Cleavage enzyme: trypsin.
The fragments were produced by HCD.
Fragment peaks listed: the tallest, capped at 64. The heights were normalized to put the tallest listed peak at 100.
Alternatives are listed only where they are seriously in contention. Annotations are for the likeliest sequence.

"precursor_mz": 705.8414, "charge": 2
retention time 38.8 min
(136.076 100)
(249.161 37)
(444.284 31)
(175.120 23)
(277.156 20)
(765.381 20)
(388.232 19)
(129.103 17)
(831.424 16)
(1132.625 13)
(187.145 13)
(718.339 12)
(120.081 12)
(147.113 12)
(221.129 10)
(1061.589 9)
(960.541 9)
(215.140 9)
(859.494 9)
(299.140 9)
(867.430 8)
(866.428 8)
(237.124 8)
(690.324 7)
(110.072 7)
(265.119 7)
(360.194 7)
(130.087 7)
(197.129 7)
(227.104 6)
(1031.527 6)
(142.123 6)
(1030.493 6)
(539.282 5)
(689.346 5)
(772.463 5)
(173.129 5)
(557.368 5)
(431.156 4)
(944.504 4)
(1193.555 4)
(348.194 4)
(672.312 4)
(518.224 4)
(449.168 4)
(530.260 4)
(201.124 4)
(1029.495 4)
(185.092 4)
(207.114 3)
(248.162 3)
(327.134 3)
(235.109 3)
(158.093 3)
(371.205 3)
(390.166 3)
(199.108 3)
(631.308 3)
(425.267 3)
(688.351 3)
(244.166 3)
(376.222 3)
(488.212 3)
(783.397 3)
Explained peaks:
y_1+ +R: 175.120
y_4+ +PEE: 530.260
y_5+ +T: 631.308
y_6+ +S: 718.339
y_7+ +L: 831.424
y_8+ +I: 944.504
y_1-NH3+: 158.093
b_4-H2O+: 449.168
Y immonium: 136.076
Rank 1: ESYSILSTPEER
P(correct): 99%
Could also be: none close
Chemical formula: C60H95N15O24
Monoisotopic mass: 1409.6674 Da
Cleavages seen: 6 of 11
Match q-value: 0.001
Measured neutral mass: 1409.668 Da